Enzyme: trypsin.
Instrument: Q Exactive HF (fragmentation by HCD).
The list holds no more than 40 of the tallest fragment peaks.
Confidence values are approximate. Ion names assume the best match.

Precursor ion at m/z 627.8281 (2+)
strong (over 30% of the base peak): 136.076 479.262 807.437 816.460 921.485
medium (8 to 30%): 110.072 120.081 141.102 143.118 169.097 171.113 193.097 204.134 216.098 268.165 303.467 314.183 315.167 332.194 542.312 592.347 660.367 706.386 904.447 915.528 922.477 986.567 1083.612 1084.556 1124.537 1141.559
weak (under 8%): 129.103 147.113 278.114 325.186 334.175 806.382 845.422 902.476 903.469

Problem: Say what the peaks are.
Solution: y1 +K at 147.11; y2 +G at 204.13; y3 +Q at 332.19; y4 +F at 479.26; y5 +I at 592.35; y6 +N at 706.39; y7 +T at 807.44; y8 +N at 921.49; y9 +Y at 1084.56; y10 +G at 1141.56; b2 +LG at 171.11; b3 +Y at 334.18; y1-H2O at 129.10; y3-H2O at 314.18; y3-NH3 at 315.17; y8-H2O at 903.47; y8-NH3 at 904.45; y10-NH3 at 1124.54; a2 at 143.12; internal-NT at 216.10; internal-YN at 278.11; imm(F) at 120.08; imm(Y) at 136.08

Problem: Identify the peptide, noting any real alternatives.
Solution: LGYNTNIFQGK 99%

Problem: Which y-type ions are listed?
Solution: y1, y2, y3, y4, y5, y6, y7, y8, y9 and y10.

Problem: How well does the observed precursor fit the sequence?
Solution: The calculated m/z is 627.8275, so the error is +1.0 ppm.

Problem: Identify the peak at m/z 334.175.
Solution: m/z: 334.175 | Ion: b3 | Description: the first 3 residues (LGY), charge 1+